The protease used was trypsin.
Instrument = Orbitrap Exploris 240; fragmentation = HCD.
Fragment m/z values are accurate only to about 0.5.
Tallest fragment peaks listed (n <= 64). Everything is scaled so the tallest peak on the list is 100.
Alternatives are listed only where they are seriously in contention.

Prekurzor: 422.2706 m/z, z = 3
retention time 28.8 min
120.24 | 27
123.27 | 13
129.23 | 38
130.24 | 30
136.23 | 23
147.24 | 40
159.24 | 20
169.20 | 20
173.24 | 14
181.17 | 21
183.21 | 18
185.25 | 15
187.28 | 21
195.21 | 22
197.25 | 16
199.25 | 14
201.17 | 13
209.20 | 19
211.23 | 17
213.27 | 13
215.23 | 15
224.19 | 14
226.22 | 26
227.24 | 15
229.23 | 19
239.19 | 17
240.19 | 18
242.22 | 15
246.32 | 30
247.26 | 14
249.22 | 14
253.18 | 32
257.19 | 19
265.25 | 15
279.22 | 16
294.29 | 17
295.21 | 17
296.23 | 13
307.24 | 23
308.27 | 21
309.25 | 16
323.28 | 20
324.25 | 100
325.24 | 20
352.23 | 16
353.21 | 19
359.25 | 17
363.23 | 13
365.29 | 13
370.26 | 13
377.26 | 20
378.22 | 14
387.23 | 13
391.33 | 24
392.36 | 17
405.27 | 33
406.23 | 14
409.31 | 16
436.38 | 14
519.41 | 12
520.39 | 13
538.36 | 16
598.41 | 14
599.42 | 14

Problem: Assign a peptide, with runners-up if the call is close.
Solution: KPPLTLQQIVK 95%

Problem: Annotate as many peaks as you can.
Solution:
ion	m/z
y1-18	129.23
y1	147.24
b2	226.22
y2	246.32
b3	323.28
y3	359.25
b4	436.38